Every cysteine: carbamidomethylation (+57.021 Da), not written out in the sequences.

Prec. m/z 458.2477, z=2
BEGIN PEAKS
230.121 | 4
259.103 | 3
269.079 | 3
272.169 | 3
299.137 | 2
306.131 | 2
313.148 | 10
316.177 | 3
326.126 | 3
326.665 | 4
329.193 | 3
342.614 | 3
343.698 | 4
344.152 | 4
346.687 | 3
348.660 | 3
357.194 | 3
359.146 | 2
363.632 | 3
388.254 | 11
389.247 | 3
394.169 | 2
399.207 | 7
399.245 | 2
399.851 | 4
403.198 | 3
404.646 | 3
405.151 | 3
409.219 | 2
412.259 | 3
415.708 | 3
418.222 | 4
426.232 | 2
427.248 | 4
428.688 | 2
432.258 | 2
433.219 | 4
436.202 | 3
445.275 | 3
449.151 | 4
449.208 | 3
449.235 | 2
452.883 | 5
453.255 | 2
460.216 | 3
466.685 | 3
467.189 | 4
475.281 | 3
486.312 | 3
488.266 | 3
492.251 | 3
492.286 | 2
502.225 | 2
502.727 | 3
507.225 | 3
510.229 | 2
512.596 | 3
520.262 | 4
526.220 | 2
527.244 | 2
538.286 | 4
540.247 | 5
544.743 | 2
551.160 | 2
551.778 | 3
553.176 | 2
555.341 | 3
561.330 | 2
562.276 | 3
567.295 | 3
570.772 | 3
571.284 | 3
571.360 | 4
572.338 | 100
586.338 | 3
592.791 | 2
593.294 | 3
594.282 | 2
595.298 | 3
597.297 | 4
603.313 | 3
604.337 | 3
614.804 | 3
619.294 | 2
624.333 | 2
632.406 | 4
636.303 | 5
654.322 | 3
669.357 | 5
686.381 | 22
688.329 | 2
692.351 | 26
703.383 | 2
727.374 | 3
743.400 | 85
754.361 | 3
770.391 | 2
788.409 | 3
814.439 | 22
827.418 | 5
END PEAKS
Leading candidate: TAGNPSQLK (0.99)
Molecular formula: C38H66N12O14
Precursor error: -1.4 ppm
Matched intensity: 50%
Backbone bonds with an ion: 6 of 8
Residues the ladder does not order: Q7-K9
Assigned peaks:
| m/z | ion |
|---|---|
| 313.148 | internal PSQ |
| 343.698 | y6^2+ |
| 344.152 | b4 |
| 388.254 | y3 |
| 399.207 | y8-NH3^2+ |
| 426.232 | internal PSQL |
| 449.235 | precursor-H2O^2+ |
| 475.281 | y4 |
| 510.229 | b6-H2O |
| 572.338 | y5 |
| 669.357 | y6-NH3 |
| 686.381 | y6 |
| 743.400 | y7 |
| 814.439 | y8 |

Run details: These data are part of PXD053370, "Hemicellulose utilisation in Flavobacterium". Sample: Flavobacterium sp. F52. Proteolysis: trypsin. Measurements were performed with Orbitrap Fusion as the instrument.